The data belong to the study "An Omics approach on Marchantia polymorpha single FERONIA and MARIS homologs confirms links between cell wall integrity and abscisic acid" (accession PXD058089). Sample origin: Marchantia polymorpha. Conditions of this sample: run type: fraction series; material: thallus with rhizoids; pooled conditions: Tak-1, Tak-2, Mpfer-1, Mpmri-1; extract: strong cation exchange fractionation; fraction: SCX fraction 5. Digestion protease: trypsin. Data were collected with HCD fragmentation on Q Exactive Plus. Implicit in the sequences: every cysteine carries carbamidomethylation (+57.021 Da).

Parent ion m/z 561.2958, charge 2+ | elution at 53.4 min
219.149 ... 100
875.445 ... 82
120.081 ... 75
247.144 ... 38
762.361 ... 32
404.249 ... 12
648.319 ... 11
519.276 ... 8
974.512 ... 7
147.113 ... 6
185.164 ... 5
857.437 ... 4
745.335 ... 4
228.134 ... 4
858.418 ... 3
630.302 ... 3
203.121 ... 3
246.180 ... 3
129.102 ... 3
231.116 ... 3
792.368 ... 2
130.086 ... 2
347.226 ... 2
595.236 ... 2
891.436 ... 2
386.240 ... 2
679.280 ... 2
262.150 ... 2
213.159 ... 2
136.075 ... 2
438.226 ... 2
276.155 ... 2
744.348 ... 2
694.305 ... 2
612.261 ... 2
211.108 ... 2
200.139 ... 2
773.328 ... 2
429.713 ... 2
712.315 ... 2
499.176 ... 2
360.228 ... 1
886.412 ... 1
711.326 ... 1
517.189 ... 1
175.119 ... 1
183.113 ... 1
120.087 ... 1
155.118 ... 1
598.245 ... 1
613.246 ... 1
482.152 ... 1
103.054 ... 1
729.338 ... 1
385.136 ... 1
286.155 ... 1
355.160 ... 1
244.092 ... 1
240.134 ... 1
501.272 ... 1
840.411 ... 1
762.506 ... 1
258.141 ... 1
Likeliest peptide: FVLNEDGTVK
Certainty: confident
Could also be: none
Modifications: none; Formula: C50H80N12O17; Theoretical neutral mass: 1120.5764 Da; Error: +0.5 ppm; Explained intensity: 88%; Cleavages seen: 9 of 9; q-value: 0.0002; Protein match: Phytoene dehydrogenase (AXG93_2255s1080, A0A176W9U0); Protein's organism: Marchantia polymorpha; Precursor neutral mass: 1120.577 Da
Annotated peaks: [(147.113, "y1 +K"), (246.180, "y2 +V"), (347.226, "y3 +T"), (404.249, "y4 +G"), (519.276, "y5 +D"), (648.319, "y6 +E"), (762.361, "y7 +N"), (875.445, "y8 +L"), (438.226, "y8^2"), (974.512, "y9 +V"), (247.144, "b2 +FV"), (360.228, "b3 +L"), (129.102, "y1-H2O"), (130.086, "y1-NH3"), (386.240, "y4-H2O"), (630.302, "y6-H2O"), (744.348, "y7-H2O"), (745.335, "y7-NH3"), (857.437, "y8-H2O"), (858.418, "y8-NH3"), (429.713, "y8-NH3^2"), (219.149, "a2"), (185.164, "VL-CO internal"), (200.139, "LN-CO internal"), (213.159, "VL internal"), (228.134, "LN internal"), (244.092, "NE internal"), (120.081, "imm. F")]